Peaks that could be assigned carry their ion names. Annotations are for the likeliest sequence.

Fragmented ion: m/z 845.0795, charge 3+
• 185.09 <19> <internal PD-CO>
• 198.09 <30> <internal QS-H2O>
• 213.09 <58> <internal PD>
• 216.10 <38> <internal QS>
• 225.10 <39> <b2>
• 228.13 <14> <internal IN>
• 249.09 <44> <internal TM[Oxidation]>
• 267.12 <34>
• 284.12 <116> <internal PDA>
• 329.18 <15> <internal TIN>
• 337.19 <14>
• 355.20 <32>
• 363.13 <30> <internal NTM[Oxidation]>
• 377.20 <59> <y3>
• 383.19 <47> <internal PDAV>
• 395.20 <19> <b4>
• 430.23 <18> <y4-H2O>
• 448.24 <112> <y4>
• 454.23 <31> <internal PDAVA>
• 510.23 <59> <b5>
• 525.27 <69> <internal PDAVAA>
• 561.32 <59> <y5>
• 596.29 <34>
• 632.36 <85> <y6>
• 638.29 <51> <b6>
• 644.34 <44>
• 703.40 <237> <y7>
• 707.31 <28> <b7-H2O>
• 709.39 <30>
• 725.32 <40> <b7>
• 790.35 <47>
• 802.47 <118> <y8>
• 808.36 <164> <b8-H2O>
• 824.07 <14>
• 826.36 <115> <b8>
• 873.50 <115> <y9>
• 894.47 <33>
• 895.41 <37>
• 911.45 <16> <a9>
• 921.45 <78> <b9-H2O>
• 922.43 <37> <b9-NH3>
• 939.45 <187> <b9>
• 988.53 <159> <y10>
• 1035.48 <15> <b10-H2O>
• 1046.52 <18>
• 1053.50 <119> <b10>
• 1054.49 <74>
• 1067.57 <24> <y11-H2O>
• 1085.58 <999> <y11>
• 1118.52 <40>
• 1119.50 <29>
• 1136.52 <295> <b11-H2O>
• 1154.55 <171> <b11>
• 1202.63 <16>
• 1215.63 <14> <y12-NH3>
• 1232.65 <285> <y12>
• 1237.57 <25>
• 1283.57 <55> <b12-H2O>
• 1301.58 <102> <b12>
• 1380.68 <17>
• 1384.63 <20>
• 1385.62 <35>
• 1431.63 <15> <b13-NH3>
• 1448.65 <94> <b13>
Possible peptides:
1. HSGLDQSTINTM[Oxidation]FPDAVAAIATEK (confidence 99%)
Mods: oxidation on M12
Elemental formula: C108H173N29O39S
Calculated monoisotopic mass: 2532.2166 Da
Precursor mass error: +0.0 ppm
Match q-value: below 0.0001

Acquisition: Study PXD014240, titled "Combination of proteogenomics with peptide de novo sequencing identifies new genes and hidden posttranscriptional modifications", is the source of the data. Organism(s): Sordaria macrospora. Conditions of this sample: strain: R19027 (wild type); genotype: wild type; genome: PRJNA391581; material: mycelium; time: 7 days; medium: BMM liquid medium; method: trypsin digestion, pH 8. Digestion of the proteins employed trypsin.